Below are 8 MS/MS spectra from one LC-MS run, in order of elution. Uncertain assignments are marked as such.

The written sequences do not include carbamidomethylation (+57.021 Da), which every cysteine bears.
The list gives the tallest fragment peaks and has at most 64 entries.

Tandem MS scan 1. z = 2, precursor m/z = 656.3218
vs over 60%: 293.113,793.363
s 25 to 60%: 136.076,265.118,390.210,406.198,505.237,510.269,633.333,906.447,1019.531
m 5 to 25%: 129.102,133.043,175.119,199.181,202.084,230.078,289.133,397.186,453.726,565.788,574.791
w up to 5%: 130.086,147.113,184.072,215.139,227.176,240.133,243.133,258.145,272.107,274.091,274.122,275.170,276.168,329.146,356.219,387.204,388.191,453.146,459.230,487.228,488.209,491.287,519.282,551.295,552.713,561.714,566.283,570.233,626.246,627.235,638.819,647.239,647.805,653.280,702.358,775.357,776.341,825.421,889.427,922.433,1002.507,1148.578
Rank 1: YELLCKDNTR (prob. 99%)
PTMs: only the fixed ones
Marked peaks: 133.043 Imm-C(cam), 136.076 Imm-Y, 175.119 y1, 199.181 internal LL-CO, 202.084 internal DN-CO, 215.139 internal EL-CO, 227.176 internal LL, 230.078 internal DN, 243.133 internal EL, 265.118 a2, 274.122 internal LC, 276.168 y2, 289.133 internal CK, 293.113 b2, 356.219 internal ELL, 387.204 internal LLC, 388.191 b3-H2O, 390.210 y3, 397.186 y6 2+, 406.198 b3, 453.726 y7 2+, 487.228 y4-H2O, 488.209 y4-NH3, 491.287 a4, 505.237 y4, 510.269 y8 2+, 519.282 b4, 565.788 y9-H2O 2+, 566.283 y9-NH3 2+, 574.791 y9 2+, 633.333 y5, 647.805 p-NH3 2+, 775.357 y6-H2O, 776.341 y6-NH3, 793.363 y6, 889.427 y7-NH3, 906.447 y7, 922.433 b7, 1002.507 y8-NH3, 1019.531 y8, 1148.578 y9

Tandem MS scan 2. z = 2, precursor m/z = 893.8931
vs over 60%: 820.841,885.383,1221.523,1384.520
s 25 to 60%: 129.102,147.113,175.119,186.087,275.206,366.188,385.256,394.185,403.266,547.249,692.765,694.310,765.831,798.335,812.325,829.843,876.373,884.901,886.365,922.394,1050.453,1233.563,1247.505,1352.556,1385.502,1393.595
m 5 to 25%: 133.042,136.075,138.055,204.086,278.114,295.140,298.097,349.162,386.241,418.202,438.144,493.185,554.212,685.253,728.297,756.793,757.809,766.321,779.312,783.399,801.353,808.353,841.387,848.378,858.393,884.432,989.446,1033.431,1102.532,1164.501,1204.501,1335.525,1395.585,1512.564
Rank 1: ANAHCMLMNFGDQKK + a sodium ion in place of a proton (+21.982 Da) (site open) (prob. 90%)
Marked peaks: 129.102 y1-H2O, 133.042 Imm-C(cam), 147.113 y1, 186.087 b2, 275.206 y2, 298.097 internal HC, 366.188 a4, 385.256 y3-H2O, 386.241 y3-NH3, 394.185 b4, 403.266 y3, 554.212 b5, 685.253 b6, 692.765 b12 2+, 756.793 b13 2+, 765.831 y12 2+, 798.335 b7, 801.353 y13 2+, 812.325 b14-NH3 2+, 820.841 b14 2+, 841.387 y7-NH3, 858.393 y7, 884.901 p-H2O 2+, 885.383 p-NH3 2+, 989.446 y8, 1102.532 y9, 1233.563 y10, 1247.505 b11, 1384.520 b12, 1393.595 y11, 1512.564 b13

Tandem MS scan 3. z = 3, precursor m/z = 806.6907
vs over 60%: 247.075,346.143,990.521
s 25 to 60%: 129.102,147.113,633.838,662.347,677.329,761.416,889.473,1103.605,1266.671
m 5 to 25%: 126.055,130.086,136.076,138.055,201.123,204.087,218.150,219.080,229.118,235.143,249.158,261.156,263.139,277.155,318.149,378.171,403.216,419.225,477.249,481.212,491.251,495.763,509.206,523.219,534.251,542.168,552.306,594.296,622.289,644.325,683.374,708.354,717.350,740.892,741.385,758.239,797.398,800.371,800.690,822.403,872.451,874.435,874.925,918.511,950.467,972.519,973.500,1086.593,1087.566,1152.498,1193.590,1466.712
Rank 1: IDSSDESNIEQEEIKAEVCAK with an aluminium ion in place of three protons (+23.958 Da) (unlocalised) (prob. 90%)
Marked peaks: 129.102 y1-H2O, 130.086 y1-NH3, 147.113 y1, 201.123 a2, 218.150 y2, 229.118 b2, 403.216 y7 2+, 477.249 y4, 542.168 b5, 677.329 y6, 717.350 y12 2+, 758.239 b7, 800.690 p-H2O 3+, 822.403 y14-NH3 2+, 874.435 y15 2+, 918.511 y8

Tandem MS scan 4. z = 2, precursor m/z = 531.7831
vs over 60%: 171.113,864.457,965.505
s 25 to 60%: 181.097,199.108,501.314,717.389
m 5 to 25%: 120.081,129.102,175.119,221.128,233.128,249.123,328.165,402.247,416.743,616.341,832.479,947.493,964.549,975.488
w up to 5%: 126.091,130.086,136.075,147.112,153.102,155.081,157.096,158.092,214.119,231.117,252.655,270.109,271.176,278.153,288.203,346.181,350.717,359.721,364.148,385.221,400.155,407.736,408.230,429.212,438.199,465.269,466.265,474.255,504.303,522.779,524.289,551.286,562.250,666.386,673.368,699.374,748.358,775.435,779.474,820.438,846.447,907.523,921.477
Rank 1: PTFTDVNLR (prob. 99%)
PTMs: none
Marked peaks: 120.081 Imm-F, 158.092 y1-NH3, 171.113 a2, 175.119 y1, 181.097 b2-H2O, 199.108 b2, 214.119 internal VN, 221.128 internal TF-CO, 249.123 internal TF, 271.176 y2-NH3, 288.203 y2, 328.165 b3-H2O, 364.148 internal FTD, 385.221 y3-NH3, 402.247 y3, 429.212 b4-H2O, 474.255 y8-H2O 2+, 501.314 y4, 522.779 p-H2O 2+, 562.250 b5, 616.341 y5, 699.374 y6-H2O, 717.389 y6, 846.447 y7-H2O, 864.457 y7, 947.493 y8-H2O, 965.505 y8

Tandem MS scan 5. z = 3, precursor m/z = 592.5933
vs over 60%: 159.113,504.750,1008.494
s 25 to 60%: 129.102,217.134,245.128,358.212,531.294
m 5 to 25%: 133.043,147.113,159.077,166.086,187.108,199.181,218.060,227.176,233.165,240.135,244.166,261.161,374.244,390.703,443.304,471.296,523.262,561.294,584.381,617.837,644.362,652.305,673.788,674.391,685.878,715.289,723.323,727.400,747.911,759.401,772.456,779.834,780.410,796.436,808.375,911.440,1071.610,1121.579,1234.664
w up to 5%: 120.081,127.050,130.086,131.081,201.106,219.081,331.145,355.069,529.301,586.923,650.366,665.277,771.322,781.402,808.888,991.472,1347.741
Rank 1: CGLVPVMVEQYDEAK and a calcium ion in place of two protons (+37.947 Da), position not fixed by the fragments (prob. 25%)
Marked peaks: 129.102 y1-H2O, 130.086 y1-NH3, 133.043 a1, 147.113 y1, 218.060 b2, 331.145 b3, 586.923 p-NH3 3+, 665.277 y11-NH3 2+, 673.788 y11 2+, 723.323 y12 2+, 808.375 y14 2+

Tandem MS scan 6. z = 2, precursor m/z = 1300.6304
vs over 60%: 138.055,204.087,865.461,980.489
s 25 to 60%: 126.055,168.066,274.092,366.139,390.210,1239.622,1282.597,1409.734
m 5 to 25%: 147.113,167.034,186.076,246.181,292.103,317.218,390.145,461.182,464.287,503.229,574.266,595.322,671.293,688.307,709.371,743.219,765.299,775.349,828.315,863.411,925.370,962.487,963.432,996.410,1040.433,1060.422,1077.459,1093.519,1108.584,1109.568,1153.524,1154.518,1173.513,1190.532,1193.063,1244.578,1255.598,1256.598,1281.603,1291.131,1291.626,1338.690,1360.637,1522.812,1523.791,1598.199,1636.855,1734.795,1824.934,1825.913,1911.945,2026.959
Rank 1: ITGCAANSGMNIAVMKN(deam)GVNMFAVK as its M+1 isotope (prob. 90%)
PTMs: deamidation on N17
Marked peaks: 147.113 y1, 246.181 y2, 317.218 y3, 390.145 internal TGCA, 464.287 y4, 503.229 b5, 574.266 b6, 595.322 y5, 688.307 b7, 709.371 y6, 865.461 y8, 980.489 y9, 1060.422 b11-NH3, 1108.584 y10, 1173.513 b12-NH3, 1190.532 b12, 1193.063 y23 2+, 1239.622 y11, 1291.131 p-H2O 2+, 1291.626 p-NH3 2+, 1338.690 y12, 1360.637 b14, 1409.734 y13, 1522.812 y14, 1636.855 y15, 1734.795 b17, 1824.934 y17, 1911.945 y18

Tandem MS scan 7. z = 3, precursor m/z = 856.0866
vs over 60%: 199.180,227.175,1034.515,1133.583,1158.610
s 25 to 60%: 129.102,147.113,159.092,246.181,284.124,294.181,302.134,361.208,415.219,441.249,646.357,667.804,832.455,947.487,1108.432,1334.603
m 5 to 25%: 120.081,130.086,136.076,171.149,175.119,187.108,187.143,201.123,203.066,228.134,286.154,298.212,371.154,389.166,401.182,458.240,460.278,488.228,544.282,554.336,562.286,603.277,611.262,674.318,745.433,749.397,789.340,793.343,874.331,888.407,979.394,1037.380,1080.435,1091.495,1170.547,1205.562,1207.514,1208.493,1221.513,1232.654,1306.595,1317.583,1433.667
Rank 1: ILAYYHTN(deam)NNEVVSDSVWVDVK (prob. 45%); alternatively ILAYYHTNN(deam)NEVVSDSVWVDVK (prob. 35%); alternatively ILAYYHTNNN(deam)EVVSDSVWVDVK (prob. 15%)
Marked peaks for the leading candidate: 129.102 y1-H2O, 130.086 y1-NH3, 136.076 Imm-Y, 147.113 y1, 159.092 Imm-W, 187.108 internal VS, 199.180 a2, 203.066 internal SD, 227.175 b2, 246.181 y2, 284.124 internal VSD-H2O, 286.154 internal VW, 298.212 b3, 302.134 internal VSD, 361.208 y3, 389.166 internal VSDS, 401.182 internal WVD, 415.219 internal EVVS, 460.278 y4, 603.277 b10 2+, 646.357 y5, 667.804 b11 2+, 832.455 y7, 947.487 y8, 1034.515 y9, 1133.583 y10, 1170.547 y20 2+, 1205.562 b10, 1232.654 y11, 1317.583 b11-NH3, 1334.603 b11, 1433.667 b12

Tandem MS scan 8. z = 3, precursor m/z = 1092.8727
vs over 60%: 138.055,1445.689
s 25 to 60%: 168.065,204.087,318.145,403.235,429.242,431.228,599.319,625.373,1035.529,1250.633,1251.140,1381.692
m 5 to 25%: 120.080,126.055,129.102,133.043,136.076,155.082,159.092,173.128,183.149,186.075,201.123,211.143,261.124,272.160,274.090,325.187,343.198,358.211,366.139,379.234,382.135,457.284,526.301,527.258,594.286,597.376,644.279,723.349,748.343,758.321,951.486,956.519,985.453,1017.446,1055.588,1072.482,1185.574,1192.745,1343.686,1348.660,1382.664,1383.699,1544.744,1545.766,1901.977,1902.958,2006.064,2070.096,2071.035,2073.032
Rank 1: SLAACSWPGYIPAPLFVPYISGSM(ox)HQPGQK as its M+1 isotope (prob. 85%)
PTMs: oxidation on M24
Marked peaks: 120.080 Imm-F, 129.102 y1-H2O, 133.043 Imm-C(cam), 136.076 Imm-Y, 159.092 Imm-W, 173.128 a2, 201.123 b2, 272.160 b3, 318.145 internal PGY, 325.187 b4-H2O, 343.198 b4, 358.211 internal PLF, 379.234 internal IPAP, 429.242 y4, 431.228 internal PGYI, 457.284 internal PLFV, 526.301 internal PAPLF, 599.319 internal PGYIPA, 625.373 internal PAPLFV, 723.349 y13 2+, 758.321 b7-H2O, 951.486 y17 2+, 985.453 y9, 1035.529 y19 2+, 1072.482 y10, 1185.574 y11, 1250.633 y23 2+, 1251.140 y23 2+ M+1, 1343.686 y24 2+, 1381.692 y13-CH4SO, 1445.689 y13, 1544.744 y14, 1901.977 y17, 2006.064 y19-CH4SO, 2073.032 b19-H2O

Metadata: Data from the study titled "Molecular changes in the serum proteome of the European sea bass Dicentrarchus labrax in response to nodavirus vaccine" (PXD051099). The origin of the sample is Dicentrarchus labrax. The sample: material: blood serum. The proteins were cleaved with trypsin. Spectra from Orbitrap Exploris 480.